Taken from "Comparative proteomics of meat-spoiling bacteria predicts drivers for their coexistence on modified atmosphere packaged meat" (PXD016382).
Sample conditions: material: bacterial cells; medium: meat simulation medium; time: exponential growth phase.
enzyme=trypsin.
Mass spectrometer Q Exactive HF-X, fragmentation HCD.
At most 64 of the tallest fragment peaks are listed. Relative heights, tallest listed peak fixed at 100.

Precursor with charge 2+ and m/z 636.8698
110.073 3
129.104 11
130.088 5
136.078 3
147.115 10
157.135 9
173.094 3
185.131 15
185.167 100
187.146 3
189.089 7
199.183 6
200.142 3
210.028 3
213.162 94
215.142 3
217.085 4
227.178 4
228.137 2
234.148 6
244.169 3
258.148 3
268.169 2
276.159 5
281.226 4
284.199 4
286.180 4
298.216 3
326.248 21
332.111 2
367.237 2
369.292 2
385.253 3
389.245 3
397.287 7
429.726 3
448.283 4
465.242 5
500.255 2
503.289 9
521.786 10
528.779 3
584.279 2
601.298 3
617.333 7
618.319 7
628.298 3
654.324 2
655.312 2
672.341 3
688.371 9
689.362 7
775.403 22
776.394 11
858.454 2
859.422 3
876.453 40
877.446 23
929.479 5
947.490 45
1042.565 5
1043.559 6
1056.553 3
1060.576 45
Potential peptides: {"VIIATSANNIEK": 0.99}
Mods: none
Molecular formula: C55H97N15O19
Monoisotopic mass: 1271.7085 Da
Precursor mass error: +13.0 ppm
Cleavages seen: 10 of 11
Neutral mass: 1271.725 Da
Fragment annotation: 129.104 = y1-H2O, 130.088 = y1-NH3, 147.115 = y1, 157.135 = internal-IA-CO, 173.094 = internal-AT, 185.131 = internal-IA, 185.167 = a2, 189.089 = internal-TS, 199.183 = internal-II-CO, 200.142 = internal-NI-CO, 213.162 = b2, 227.178 = internal-II, 228.137 = internal-NI, 258.148 = y2-H2O, 268.169 = internal-IAT-H2O, 276.159 = y2, 286.180 = internal-IAT, 298.216 = internal-IIA, 326.248 = b3, 369.292 = a4, 389.245 = y3, 397.287 = b4, 429.726 = y8-H2O^2, 465.242 = y9-H2O^2, 503.289 = y4, 521.786 = y10-H2O^2, 617.333 = y5, 688.371 = y6, 775.403 = y7, 859.422 = y8-NH3, 876.453 = y8, 929.479 = y9-H2O, 947.490 = y9, 1042.565 = y10-H2O, 1043.559 = y10-NH3, 1060.576 = y10